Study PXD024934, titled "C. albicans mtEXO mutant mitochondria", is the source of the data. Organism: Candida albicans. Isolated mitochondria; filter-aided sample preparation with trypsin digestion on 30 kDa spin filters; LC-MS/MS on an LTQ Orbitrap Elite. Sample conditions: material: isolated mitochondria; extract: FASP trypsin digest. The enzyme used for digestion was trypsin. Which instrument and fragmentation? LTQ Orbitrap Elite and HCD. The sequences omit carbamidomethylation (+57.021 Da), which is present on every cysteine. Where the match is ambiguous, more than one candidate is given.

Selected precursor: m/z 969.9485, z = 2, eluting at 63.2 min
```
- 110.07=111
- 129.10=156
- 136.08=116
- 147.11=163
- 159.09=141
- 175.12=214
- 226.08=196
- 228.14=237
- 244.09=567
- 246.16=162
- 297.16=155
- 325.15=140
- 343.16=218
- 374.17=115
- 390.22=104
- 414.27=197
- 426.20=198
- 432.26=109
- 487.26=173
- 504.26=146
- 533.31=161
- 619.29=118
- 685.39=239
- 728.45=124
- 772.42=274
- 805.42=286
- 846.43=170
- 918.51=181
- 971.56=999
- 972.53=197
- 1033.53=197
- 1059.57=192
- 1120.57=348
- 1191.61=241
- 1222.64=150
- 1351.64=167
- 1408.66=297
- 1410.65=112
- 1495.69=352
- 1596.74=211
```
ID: ENVTSGCASDLSNATSVAR (confidence 99%)
Mods: only the fixed ones; Formula: C75H127N25O33S; Mass error: +3.9 ppm; Explained intensity: 49%; Cleavages seen: 14 of 18
Peak assignments:
- 175.12: y1
- 226.08: b2-H2O
- 244.09: b2
- 246.16: y2
- 325.15: b3-H2O
- 343.16: b3
- 426.20: b4-H2O
- 432.26: y4
- 533.31: y5
- 805.42: y8
- 918.51: y9
- 1033.53: y10
- 1120.57: y11
- 1191.61: y12
- 1351.64: y13
- 1408.66: y14
- 1495.69: y15
- 1596.74: y16
Probably mixed in: VQTGTTQYSTVSPNVEVK (2+, m/z 969.50): y1 147.11, b2 228.14, y6 685.39, y7 772.42, y10 1059.57, y11 1222.64